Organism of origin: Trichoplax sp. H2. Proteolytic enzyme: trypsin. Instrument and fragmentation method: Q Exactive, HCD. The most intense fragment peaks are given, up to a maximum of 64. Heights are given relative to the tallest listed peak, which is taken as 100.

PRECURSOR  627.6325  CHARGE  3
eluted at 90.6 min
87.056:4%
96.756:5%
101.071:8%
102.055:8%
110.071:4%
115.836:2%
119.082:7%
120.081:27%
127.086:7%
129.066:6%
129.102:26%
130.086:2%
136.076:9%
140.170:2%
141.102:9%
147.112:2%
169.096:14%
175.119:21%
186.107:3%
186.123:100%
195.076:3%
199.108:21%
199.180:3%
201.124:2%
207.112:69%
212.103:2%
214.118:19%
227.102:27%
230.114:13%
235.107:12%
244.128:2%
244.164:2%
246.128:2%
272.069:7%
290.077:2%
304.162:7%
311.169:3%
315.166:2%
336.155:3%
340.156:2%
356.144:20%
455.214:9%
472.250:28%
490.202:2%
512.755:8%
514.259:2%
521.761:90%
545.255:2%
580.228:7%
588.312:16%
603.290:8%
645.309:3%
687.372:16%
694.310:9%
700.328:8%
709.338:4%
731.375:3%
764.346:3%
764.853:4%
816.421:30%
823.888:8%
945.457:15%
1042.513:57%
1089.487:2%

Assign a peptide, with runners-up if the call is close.
1) SFTQQTVNEDKMPAER - 0.99

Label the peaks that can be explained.
87.056 = immonium N | 101.071 = immonium Q | 102.055 = immonium E | 120.081 = immonium F | 175.119 = y1 | 207.112 = a2 | 235.107 = b2 | 304.162 = y2 | 315.166 = int TVN | 336.155 = b3 | 472.250 = y4 | 545.255 = y9++ | 603.290 = y5 | 645.309 = y11++ | 700.328 = y12-H2O++ | 709.338 = y12++ | 764.853 = y13-NH3++ | 823.888 = y14++ | 1089.487 = y9
Probably mixed in: NVPEEVGQVER [z=2] - 214.118 = b2 | 311.169 = b3 | 588.312 = y5 | 687.372 = y6 | 816.421 = y7 | 945.457 = y8 | 1042.513 = y9